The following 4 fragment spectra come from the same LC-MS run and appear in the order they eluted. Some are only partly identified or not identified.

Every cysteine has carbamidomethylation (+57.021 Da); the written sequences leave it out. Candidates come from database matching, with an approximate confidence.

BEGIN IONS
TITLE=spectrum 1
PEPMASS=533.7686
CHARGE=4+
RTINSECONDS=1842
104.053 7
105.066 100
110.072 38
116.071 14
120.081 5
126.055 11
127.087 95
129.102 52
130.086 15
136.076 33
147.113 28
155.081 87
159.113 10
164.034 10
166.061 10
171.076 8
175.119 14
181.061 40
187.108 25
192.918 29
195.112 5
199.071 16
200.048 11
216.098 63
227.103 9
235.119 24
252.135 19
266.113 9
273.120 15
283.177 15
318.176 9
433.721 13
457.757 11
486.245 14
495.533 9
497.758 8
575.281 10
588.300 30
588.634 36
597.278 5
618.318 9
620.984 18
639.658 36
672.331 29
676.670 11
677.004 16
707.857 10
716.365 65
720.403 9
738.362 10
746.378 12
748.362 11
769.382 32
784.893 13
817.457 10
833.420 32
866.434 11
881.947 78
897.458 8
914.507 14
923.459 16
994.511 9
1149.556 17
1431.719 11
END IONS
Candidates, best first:
1. SQGPPPHPGKPEGPPPQEGNK [firm, 99%]
Error: +0.3 ppm; Matched intensity: 65%; Protein: Basic salivary proline-rich protein 4 (PRB4, P10163); Location: 215-235; Residues whose order the peaks leave open: S1-Q2, P8-K10, P11-E12, Q17-E18, G19-N20
Annotated peaks: 110.072 imm. H; 127.087 int. GP-28; 129.102 y1-18; 130.086 y1-17; 147.113 y1; 155.081 int. GP; 195.112 int. PP; 199.071 b2-17; 216.098 b2; 227.103 int. PE; 235.119 int. PH; 252.135 int. GPP; 273.120 b3; 283.177 int. PGK; 318.176 y3; 433.721 y8(2+); 486.245 int. PPHPG; 575.281 y5; 588.300 y17(3+); 588.634 y17(3+)+i; 639.658 y19(3+); 672.331 y6; 707.857 y14-17(2+); 716.365 y14(2+); 769.382 y7; 784.893 y15(2+); 833.420 y16(2+); 866.434 y8; 881.947 y17(2+); 923.459 y9; 1149.556 y11; 1431.719 y14

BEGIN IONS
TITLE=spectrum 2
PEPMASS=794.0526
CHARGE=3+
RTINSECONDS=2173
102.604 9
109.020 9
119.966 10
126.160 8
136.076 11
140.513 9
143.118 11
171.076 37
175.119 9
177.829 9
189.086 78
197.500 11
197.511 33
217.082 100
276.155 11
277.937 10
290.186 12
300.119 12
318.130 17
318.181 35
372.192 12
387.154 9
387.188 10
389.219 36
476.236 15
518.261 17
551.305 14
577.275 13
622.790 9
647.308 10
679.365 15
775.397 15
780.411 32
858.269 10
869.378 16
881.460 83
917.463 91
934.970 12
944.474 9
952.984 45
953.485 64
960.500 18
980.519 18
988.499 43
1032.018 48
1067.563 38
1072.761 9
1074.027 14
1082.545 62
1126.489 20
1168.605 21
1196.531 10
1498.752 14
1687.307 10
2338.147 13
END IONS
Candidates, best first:
1. SETSAAPTHQTTTSVTTQTTTTK [firm, 99%]
Error: -1.8 ppm; Matched intensity: 64%; Protein: Mucin-7 (MUC7, Q8TAX7); Location: 323-345; Residues whose order the peaks leave open: S1-E2, P7-H9, Q10-T12, T19-K23
Annotated peaks: 189.086 a2; 217.082 b2; 276.155 y5(2+); 300.119 b3-18; 318.130 b3; 387.154 b4-18; 551.305 y5; 679.365 y6; 780.411 y7; 881.460 y8; 917.463 y17(2+); 944.474 y18-17(2+); 952.984 y18(2+); 953.485 y18(2+)+i; 980.519 y9; 988.499 y19(2+); 1032.018 y20(2+); 1067.563 y10; 1074.027 y21-17(2+); 1082.545 y21(2+); 1168.605 y11; 1498.752 y14

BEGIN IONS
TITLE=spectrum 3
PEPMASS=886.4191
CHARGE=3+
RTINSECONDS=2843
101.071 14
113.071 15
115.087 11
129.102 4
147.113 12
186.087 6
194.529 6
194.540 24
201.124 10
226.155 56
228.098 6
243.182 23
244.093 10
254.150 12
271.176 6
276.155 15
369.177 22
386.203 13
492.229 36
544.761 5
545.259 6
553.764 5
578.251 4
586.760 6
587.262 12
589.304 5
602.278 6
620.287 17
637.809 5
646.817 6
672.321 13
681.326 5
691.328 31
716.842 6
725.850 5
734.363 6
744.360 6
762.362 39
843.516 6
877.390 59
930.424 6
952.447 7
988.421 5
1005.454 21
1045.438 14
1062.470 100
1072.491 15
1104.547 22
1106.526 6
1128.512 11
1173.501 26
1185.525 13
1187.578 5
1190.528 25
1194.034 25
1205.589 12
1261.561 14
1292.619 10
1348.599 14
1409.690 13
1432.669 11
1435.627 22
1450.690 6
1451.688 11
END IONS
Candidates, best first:
1. R[+0.9840]LDQGNLHTSVSSAQGQDAAQSEEK [firm, 99%]
Error: +1.1 ppm; Matched intensity: 72%; Protein: Cornulin (CRNN, Q9UBG3); Location: 454-478; Residues whose order the peaks leave open: R1-L2, G5-L7, H8-V11, S22-E23
Annotated peaks: 101.071 imm. Q; 129.102 y1-18; 147.113 y1; 186.087 int. QG; 243.182 a2; 244.093 int. DQ; 254.150 b2-17; 271.176 b2; 276.155 y2; 369.177 b3-17; 386.203 b3; 492.229 y4; 553.764 b10-17(2+); 586.760 y11-18(2+); 602.278 y5-18; 620.287 y5; 646.817 b12-17(2+); 691.328 y6; 725.850 b14-17(2+); 734.363 b14(2+); 762.362 y7; 877.390 y8; 930.424 y18(2+); 988.421 y9-17; 1005.454 y9; 1045.438 y10-17; 1062.470 y10; 1072.491 y21(2+); 1106.526 b10-17; 1173.501 y11-17; 1185.525 y23-17(2+); 1190.528 y11; 1194.034 y23(2+); 1205.589 b11-17; 1261.561 y12; 1292.619 b12-17; 1348.599 y13; 1435.627 y14; 1450.690 b14-17; 1451.688 b14-17+i

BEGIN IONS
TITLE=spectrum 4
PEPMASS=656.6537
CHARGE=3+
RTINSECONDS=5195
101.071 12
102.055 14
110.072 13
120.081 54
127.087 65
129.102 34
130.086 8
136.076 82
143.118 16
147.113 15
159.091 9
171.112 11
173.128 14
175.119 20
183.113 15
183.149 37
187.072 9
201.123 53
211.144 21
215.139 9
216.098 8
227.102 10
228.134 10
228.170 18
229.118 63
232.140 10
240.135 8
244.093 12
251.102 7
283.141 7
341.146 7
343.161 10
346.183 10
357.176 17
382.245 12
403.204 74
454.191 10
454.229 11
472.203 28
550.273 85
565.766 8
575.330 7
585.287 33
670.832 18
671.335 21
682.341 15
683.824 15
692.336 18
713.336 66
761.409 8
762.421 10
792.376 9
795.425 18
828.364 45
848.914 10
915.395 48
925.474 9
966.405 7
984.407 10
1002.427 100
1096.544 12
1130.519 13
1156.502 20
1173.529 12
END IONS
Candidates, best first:
1. [+43.0058]-IDLGGEPIKSSDYFGNGR [fair, 70%]
2. IDLGGEPIK[+43.0058]SSDYFGNGR [speculative, 30%]
Localization is not certain.
Annotated peaks under the best match: 102.055 imm. E; 120.081 imm. F; 129.102 a1; 136.076 imm. Y; 143.118 int. LG-28; 171.112 int. LG; 175.119 y1; 183.149 int. PI-28; 187.072 int. GE; 201.123 int. DL-28; 211.144 int. PI; 227.102 int. EP; 228.134 int. LGG; 229.118 int. DL; 232.140 y2; 244.093 int. GGE; 341.146 int. GGEP; 343.161 int. DLGG; 346.183 y3; 357.176 y6(2+); 403.204 y4; 550.273 y5; 565.766 y10(2+); 670.832 y12(2+); 671.335 y12(2+)+i; 713.336 y6; 792.376 y15(2+); 828.364 y7; 848.914 y16(2+); 915.395 y8; 984.407 y9-18; 1002.427 y9; 1130.519 y10

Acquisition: The biological source of the sample is Homo sapiens. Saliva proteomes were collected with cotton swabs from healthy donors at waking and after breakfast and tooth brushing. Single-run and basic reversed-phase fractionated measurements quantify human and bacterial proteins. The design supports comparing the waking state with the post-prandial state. Sample details: material: saliva; clinical group: healthy; fraction: 8. Peptide fragmentation: HCD.